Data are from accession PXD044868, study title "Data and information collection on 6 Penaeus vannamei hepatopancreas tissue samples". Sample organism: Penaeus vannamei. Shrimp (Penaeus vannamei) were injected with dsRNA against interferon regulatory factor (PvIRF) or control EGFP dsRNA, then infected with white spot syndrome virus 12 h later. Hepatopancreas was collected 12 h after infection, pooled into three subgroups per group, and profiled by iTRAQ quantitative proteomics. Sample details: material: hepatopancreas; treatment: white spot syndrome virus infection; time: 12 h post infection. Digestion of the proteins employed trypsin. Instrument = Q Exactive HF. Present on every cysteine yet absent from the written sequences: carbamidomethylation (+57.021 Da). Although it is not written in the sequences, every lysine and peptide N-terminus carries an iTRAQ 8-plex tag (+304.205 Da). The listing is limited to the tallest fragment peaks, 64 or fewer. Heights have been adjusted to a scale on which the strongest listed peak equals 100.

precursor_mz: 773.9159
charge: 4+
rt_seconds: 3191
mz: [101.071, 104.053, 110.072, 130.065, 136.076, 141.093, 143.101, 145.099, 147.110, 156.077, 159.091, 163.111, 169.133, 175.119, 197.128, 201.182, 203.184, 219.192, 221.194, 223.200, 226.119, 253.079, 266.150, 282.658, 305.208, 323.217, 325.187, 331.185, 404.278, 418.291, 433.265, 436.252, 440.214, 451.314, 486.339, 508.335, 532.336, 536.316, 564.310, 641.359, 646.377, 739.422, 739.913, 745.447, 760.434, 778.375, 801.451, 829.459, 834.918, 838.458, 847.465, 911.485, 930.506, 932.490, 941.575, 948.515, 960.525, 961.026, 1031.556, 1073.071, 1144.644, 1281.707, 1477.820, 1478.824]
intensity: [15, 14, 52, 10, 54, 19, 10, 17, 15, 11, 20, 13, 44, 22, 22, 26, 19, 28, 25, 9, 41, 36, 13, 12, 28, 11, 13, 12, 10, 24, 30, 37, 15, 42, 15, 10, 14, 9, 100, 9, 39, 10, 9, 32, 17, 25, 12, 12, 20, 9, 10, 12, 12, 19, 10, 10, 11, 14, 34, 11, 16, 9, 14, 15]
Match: MQPVSTPQVDVEPVHIVMAEDLVVR
Conf.: 99%
PTMs: only the fixed ones
Calculated mass: 3091.6353 Da
Precursor mass error: -0.3 ppm
Share of listed intensity explained: 40%
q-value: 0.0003
Protein: Coatomer subunit delta (C7M84_024141, A0A423U1U4)
Order not shown by the fragments: P3-V4, P7-Q8, V9-E12, P13-V14, A19-D21, L22-V24
Fragment matches:
b2 564.310
immonium H 110.072
b1 436.252
y9 1031.556
y1 175.119
y8 932.490
b4 760.434
y10 1144.644
immonium Q 101.071
y4 486.339
y13 13C 1478.824
int. PQVD 440.214
y13 1477.820
immonium M 104.053
y17²⁺ 13C 961.026
int. QPV 325.187
b5-H2O 829.459
b6-H2O 930.506
y7 801.451
y19²⁺ 1073.071
y17²⁺ 960.525
y13²⁺ 739.422
b6 948.515
b5 847.465
y11²⁺ 641.359
a2 536.316
y11 1281.707